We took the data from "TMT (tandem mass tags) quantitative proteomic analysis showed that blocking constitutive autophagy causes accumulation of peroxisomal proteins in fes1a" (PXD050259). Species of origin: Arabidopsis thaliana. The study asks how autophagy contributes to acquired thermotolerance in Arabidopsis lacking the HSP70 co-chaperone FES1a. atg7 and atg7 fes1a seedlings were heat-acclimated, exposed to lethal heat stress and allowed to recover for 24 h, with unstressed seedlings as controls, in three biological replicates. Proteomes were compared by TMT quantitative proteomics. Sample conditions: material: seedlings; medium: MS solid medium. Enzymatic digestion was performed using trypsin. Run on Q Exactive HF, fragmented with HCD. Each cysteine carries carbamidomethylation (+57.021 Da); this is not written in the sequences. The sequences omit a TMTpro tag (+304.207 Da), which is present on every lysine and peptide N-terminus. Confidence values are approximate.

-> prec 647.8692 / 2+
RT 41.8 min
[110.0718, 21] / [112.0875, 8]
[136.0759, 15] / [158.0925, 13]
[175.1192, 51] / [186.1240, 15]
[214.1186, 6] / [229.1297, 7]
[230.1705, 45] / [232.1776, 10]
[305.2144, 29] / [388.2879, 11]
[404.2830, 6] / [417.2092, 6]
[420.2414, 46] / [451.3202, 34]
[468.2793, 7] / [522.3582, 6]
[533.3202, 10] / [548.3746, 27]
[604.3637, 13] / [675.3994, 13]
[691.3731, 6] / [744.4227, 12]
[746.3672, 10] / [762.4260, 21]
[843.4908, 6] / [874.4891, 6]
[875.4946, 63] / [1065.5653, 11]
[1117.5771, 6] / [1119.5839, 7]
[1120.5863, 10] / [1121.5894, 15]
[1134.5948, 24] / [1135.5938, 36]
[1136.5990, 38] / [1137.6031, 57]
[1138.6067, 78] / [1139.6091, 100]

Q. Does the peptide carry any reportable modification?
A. No, nothing to report.

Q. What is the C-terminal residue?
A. The residue is arginine (R).

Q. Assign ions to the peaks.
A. y1 175.12, y7 691.37, y9 875.49, b1 420.24, b2 533.32, b3 604.36, b4 675.40, b5 762.43, y1-17 158.09, y2-17 229.13, y4-17 417.21, b5-18 744.42, b6-18 843.49, immonium R-17 112.09, cleaved tag 305.21

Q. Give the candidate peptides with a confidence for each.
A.
* DLAASVTSAR, 99%

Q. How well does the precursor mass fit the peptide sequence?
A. The calculated value is m/z 647.8679, and the resulting error is +2.0 ppm.